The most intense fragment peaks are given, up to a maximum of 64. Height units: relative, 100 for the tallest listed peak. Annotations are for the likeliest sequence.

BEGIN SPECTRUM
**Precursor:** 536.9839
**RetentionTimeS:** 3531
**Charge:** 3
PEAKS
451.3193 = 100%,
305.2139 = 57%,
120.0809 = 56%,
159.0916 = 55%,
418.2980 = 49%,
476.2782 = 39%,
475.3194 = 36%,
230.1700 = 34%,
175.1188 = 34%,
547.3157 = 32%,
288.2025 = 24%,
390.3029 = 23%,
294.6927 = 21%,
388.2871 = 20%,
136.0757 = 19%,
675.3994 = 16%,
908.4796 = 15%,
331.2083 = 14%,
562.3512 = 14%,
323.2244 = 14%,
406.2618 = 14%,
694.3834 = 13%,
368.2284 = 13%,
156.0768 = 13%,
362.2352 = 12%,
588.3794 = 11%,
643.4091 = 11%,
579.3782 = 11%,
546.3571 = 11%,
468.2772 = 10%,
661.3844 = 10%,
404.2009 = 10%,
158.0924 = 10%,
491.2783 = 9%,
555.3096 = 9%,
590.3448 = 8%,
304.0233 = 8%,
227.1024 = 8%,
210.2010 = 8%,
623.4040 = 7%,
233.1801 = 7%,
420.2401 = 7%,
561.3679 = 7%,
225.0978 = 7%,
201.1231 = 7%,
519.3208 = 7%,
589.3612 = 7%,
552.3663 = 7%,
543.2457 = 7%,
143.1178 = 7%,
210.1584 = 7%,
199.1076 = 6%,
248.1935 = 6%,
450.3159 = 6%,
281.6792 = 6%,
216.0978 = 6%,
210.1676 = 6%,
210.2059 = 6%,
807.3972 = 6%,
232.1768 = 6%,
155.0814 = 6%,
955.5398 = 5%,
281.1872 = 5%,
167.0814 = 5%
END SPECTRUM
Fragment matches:
120.0809	imm(F)
294.6927	y2 2+
305.2139	tag ion
362.2352	b1
451.3193	y1
476.2782	b2
519.3208	a3
547.3157	b3
588.3794	y2
694.3834	b4
908.4796	b6
Assignment: (+304.21)-GNAFVDIHK(+304.21)
P(correct): 0.99
Next best: none found
Elemental formula: C61[13C]14H119N15[15N]4O19 | Calculated mass: 1607.9281 Da | Mass error: +1.1 ppm | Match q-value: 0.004 | Residues the ladder does not order: V5-D6

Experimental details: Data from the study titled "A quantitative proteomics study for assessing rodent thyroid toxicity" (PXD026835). Taxon: Rattus norvegicus. The sample: strain: Wistar (RjHan:WI), male; material: liver; fraction: 2. Protein digestion was performed with trypsin. Acquisition details: instrument Q Exactive HF, fragmentation HCD.